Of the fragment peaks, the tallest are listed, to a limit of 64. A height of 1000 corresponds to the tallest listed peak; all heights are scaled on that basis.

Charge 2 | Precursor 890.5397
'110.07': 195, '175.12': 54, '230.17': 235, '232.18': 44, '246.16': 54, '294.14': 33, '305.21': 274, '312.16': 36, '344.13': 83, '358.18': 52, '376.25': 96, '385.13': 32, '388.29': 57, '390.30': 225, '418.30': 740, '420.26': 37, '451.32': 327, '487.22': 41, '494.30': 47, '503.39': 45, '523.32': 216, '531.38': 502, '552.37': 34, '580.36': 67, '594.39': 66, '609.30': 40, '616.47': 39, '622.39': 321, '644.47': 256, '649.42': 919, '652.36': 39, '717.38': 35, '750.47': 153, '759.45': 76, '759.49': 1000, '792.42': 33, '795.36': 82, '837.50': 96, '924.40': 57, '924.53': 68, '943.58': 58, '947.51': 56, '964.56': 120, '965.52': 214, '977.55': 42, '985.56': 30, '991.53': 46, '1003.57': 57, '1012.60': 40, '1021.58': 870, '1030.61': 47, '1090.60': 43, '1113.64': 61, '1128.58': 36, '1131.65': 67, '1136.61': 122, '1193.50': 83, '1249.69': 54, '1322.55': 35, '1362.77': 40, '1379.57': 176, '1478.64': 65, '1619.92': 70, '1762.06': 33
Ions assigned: y1 +K[TMTpro] = 451.32; y2 +T = 552.37; y3 +P = 649.42; y4 +T = 750.47; y5 +S = 837.50; y6 +S = 924.53; y7 +P = 1021.58; y8 +D = 1136.61; y9 +L = 1249.69; y10 +L = 1362.77; b1 +[TMTpro]-L = 418.30; b2 +L = 531.38; b3 +L = 644.47; b4 +D = 759.49; b6 +PS = 943.58; b7 +S = 1030.61; b8 +T = 1131.65; y7-H2O = 1003.57; b7-H2O = 1012.60; b8-H2O = 1113.64; a1 = 390.30; a2 = 503.39; a3 = 616.47; cleaved tag = 305.21
Best candidate: [TMTpro]-LLLDPSSTPTK[TMTpro] (very strong)
Mods: a TMTpro tag on the N-terminus and a TMTpro tag on K11 | Molecular formula: C68[13C]14H140N14[15N]4O24 | Theoretical neutral mass: 1779.0639 Da | Bonds covered: 10 of 10 | From protein: Ragulator complex protein LAMTOR1 (Lamtor1, Q9CQ22) | Position in protein: 21-31 | Organism: Mus musculus | Observed mass: 1779.065 Da | Residues the ladder does not order: none

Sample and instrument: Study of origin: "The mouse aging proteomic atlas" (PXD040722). Material from Mus musculus was analysed. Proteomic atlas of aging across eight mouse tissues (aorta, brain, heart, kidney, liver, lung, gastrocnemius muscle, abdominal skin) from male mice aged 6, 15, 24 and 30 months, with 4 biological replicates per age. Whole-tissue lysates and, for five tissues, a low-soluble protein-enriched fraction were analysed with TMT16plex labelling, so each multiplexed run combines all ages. The sample: strain: C57BL/6J; genotype: wild type; mixed in run: ages 6, 15, 24 and 30 months. The digesting enzyme was trypsin. Run on Orbitrap Fusion Lumos.